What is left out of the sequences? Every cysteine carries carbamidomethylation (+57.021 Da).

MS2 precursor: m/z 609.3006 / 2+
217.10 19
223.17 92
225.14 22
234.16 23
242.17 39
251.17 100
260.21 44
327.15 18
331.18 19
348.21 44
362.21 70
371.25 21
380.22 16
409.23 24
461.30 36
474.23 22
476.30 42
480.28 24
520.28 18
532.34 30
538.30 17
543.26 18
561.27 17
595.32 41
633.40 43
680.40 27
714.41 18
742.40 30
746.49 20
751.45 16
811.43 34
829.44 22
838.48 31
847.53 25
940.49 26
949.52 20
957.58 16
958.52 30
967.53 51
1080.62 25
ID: HLESAGFSELK, 0.99
Modifications: none; Formula: C54H84N14O18; Calculated monoisotopic mass: 1216.6088 Da; Explained intensity: 66%; Source protein: Thiol methyltransferase 1A (TMT1A, A0A671XVH7); Neutral mass: 1216.587 Da
Peak annotations: 223.17 = a2, 242.17 = y2-H2O, 251.17 = b2, 260.21 = y2, 362.21 = b3-H2O, 371.25 = y3-H2O, 380.22 = b3, 476.30 = y4, 520.28 = b5-H2O, 538.30 = b5, 595.32 = b6, 680.40 = y6, 714.41 = a7, 742.40 = b7, 751.45 = y7, 811.43 = b8-H2O, 829.44 = b8, 838.48 = y8, 940.49 = b9-H2O, 949.52 = y9-H2O, 958.52 = b9, 967.53 = y9, 1080.62 = y10

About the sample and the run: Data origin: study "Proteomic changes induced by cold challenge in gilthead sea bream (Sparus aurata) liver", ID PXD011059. Sample origin: Sparus aurata. Sample conditions: material: liver (pool of three fish); time: t0 (start, 18 °C); medium: experimental feed formulation; setting: recirculating aquaculture system tanks; extract: urea/thiourea/CHAPS protein extract, filter-aided tryptic digest. Digested with trypsin. Mass spectrometer: Q-Tof Ultima. Expect fragment mass errors of up to 0.5 m/z.